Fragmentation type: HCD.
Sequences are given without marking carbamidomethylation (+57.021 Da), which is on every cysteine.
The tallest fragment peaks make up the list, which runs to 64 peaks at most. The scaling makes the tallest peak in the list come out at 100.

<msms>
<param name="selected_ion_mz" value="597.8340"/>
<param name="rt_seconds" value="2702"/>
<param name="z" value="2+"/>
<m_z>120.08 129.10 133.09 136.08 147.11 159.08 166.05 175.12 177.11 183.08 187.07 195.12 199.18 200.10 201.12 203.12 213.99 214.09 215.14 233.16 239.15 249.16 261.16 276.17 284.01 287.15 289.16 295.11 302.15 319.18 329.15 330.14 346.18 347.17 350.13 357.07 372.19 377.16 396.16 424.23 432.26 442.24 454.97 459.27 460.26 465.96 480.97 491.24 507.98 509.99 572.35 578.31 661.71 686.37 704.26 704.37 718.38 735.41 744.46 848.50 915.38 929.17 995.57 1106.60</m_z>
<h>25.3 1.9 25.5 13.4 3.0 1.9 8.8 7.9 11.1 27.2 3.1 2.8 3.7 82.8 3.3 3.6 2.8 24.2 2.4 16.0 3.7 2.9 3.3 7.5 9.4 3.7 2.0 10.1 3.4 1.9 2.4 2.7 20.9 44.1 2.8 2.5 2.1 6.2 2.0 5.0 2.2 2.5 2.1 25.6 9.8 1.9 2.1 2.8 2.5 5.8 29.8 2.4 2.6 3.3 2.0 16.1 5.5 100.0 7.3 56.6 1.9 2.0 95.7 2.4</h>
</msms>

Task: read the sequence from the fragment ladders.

At charge 2+, a precursor m/z of 597.8340 gives a neutral mass of 1193.653 Da.

y-ion ladder, read starting at the C-terminus, from H2O plus a proton (19.018):
y1 175.12: +156.10 = R
y2 289.16: +114.04 = N
y3 346.18: +57.02 = G
y4 459.27: +113.09 = L/I
y5 572.35: +113.08 = L/I
y6 735.41: +163.06 = Y
y7 848.50: +113.09 = L/I
y8 995.57: +147.07 = F
Beyond the last y ion, up to the whole peptide (MH+): 199.09 = maybe A + Q; order not shown

b series, N-terminal residue first, counted from a proton (1.007):
b2 200.10: +199.09 = maybe A + Q; order not shown
b3 347.17: +147.07 = F
b4 460.26: +113.09 = L/I

Result: (199.09 Da)FLYLLGNR, incomplete where a mass is shown. Mass does not tell L from I, so L stands for either.

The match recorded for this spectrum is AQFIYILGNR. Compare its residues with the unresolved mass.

The gap of 199.09 is AQ, calculated 199.096.
Peptide mass: 1193.656 Da (calculated).

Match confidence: 99%
Fragment annotation: 175.12 -> y_1; 289.16 -> y_2; 346.18 -> y_3; 459.27 -> y_4; 572.35 -> y_5; 735.41 -> y_6; 848.50 -> y_7; 995.57 -> y_8; 200.10 -> b_2; 347.17 -> b_3; 460.26 -> b_4; 1106.60 -> y_9-NH3; 183.08 -> b_2-NH3; 330.14 -> b_3-NH3; 442.24 -> b_4-H2O; 319.18 -> a_3; 432.26 -> a_4; 233.16 -> internal FI-CO; 261.16 -> internal FI; 424.23 -> internal FIY; 120.08 -> immonium F; 136.08 -> immonium Y